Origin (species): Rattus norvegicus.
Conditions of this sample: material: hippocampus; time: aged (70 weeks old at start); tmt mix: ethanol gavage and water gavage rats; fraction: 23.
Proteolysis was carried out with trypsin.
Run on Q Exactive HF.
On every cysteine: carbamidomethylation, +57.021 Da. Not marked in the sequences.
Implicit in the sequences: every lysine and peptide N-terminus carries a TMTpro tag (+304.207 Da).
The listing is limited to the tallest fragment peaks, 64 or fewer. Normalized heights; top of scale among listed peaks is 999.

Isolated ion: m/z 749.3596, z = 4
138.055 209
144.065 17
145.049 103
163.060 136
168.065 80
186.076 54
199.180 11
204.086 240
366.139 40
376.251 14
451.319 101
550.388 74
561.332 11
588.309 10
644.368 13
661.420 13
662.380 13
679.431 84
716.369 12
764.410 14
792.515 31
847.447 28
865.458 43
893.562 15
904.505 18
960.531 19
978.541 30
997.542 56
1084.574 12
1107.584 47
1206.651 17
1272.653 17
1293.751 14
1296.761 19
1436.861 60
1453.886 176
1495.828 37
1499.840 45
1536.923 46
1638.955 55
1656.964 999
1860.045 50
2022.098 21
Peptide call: AN(+1540.53)ATIEVK
Posterior probability: 90%
Lower-ranked matches: none in contention
Mods: an N-glycan of composition HexNAc2Hex7 on N2
Molecular formula: C110[13C]14H210N14[15N]4O64
Monoisotopic mass: 2993.4082 Da
Share of listed intensity explained: 73%
From protein: Neuroplastin (Nptn, P97546)
Residues: 227-234
Species: Rattus norvegicus
Neutral mass: 2993.409 Da
Identified fragments:
451.319,y1+
550.388,y2+
679.431,y3+
792.515,y4+
893.562,y5+
376.251,b1+
561.332,b3+
662.380,b4+
904.505,b6+
661.420,y3-H2O+
644.368,b4-H2O+
138.055,oxonium HexNAc fragment
144.065,oxonium HexNAc fragment
168.065,oxonium HexNAc-2H2O
186.076,oxonium HexNAc-H2O
204.086,oxonium HexNAc
366.139,oxonium HexHexNAc
1453.886,Y0+
1656.964,Y1+
1860.045,Y2+
2022.098,Y3+